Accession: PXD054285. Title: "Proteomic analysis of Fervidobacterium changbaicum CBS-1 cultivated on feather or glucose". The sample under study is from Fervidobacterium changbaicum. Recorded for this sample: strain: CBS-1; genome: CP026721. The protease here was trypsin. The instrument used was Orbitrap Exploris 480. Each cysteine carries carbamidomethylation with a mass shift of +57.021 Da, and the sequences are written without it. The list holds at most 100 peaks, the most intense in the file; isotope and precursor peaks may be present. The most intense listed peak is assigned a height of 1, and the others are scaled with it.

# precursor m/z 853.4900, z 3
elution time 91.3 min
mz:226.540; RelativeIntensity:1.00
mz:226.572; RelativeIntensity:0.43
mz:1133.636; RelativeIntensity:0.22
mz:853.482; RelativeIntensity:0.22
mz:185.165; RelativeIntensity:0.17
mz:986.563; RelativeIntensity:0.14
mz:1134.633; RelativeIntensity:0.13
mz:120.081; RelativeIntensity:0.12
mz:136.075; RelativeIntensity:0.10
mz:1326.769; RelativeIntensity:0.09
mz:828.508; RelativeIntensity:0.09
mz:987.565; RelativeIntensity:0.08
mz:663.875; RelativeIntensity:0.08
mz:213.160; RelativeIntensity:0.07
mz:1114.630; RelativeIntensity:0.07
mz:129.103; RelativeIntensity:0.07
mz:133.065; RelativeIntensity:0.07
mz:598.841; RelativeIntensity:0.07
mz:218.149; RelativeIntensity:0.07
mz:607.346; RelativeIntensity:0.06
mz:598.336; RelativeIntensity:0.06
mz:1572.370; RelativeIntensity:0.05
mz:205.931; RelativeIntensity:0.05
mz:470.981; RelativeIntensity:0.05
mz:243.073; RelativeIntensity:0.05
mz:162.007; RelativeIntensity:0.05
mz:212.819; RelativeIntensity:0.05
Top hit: VLSAEGIKTNVTLVFSANQALLAAK, 0.90
PTMs: none
Error: +0.1 ppm
Matched intensity: 39%
Cleavages seen: 7 of 24
Residues the ladder does not order: V1-L2, S3-T12, S16-A17, N18-A23, A24-K25
Peaks accounted for: 120.081: imm. F, 129.103: y1-H2O+, 185.165: a2+, 213.160: b2+, 218.149: y2+, 598.336: b12-H2O++, 598.841: b12-NH3++, 607.346: b12++, 828.508: y8+, 986.563: y10+, 987.565: y10+ isotope, 1133.636: y11+, 1134.633: y11+ isotope, 1326.769: b13+